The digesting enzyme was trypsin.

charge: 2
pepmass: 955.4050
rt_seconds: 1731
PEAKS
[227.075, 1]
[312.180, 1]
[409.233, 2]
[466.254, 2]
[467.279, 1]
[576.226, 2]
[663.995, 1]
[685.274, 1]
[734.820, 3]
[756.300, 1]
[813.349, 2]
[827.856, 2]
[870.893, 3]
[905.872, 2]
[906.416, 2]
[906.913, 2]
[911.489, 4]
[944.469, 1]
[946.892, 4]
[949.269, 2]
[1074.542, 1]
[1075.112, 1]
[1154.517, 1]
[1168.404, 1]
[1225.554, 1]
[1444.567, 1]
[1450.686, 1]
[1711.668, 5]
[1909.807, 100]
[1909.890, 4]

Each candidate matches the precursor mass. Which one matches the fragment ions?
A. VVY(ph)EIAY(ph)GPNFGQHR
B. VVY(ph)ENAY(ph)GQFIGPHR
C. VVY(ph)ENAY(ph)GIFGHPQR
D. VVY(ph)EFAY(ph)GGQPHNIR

Option B, VVY(ph)ENAY(ph)GQFIGPHR.

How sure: 99%
Annotated peaks: y2 = 312.180 | y3 = 409.233 | y4 = 466.254 | y12++ = 734.820 | b6 = 756.300 | y14++ = 905.872 | p-H3PO4++ = 906.416 | p-H3PO4++ 13C = 906.913 | y8 = 911.489 | p-NH3++ = 946.892 | y9 = 1154.517 | y10 = 1225.554 | b11 = 1444.567 | y13 = 1711.668 | p = 1909.807